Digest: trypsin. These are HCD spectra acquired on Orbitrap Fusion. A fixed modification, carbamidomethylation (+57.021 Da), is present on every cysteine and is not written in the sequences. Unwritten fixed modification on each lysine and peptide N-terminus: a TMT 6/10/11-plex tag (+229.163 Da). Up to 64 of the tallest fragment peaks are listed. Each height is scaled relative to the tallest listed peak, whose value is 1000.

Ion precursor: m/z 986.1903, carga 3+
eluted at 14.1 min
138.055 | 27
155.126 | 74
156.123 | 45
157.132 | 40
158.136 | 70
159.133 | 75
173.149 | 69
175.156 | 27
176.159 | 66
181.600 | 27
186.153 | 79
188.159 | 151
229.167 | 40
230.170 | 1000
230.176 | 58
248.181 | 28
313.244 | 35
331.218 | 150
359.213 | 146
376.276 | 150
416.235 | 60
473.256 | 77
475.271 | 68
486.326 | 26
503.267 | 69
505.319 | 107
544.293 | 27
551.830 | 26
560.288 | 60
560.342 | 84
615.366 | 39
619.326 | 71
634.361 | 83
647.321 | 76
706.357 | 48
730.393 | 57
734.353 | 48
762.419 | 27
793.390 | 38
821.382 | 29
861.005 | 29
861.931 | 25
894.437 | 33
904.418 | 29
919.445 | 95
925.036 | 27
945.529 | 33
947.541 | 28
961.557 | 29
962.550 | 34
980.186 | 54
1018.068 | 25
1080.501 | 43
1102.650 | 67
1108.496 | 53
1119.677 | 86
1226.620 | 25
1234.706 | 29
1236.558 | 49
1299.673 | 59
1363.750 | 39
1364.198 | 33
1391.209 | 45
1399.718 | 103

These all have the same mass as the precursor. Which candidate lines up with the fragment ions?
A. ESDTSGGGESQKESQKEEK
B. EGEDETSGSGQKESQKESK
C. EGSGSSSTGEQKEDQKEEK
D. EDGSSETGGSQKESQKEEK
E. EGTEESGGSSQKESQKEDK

C; EGSGSSSTGEQKEDQKEEK.

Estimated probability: 0.99
Marked peaks: {"cleaved tag": 230.170, "y1+": 376.276, "a1+": 331.218, "b1+": 359.213, "y2+": 505.319, "b14++": 919.445, "y5+": 1119.677, "y5++": 560.342, "y3+": 634.361, "b5+": 647.321, "a5+": 619.326, "b3+": 503.267, "a3+": 475.271, "y5-NH3+": 1102.650, "b4+": 560.288, "b2+": 416.235, "y18++": 1299.673, "internal-QKED": 730.393, "prec-H2O+++": 980.186, "b10+": 1108.496, "b11+": 1236.558, "a6+": 706.357, "b6+": 734.353, "a10+": 1080.501, "internal-EQK": 615.366, "y7+": 1363.750, "a7+": 793.390, "y8++": 861.005, "y6+": 1234.706, "b8-H2O+": 904.418, "b7+": 821.382, "y9++": 925.036, "internal-QK": 486.326, "y5-NH3++": 551.830, "b17++": 1226.620, "y11++": 1018.068, "b13++": 861.931}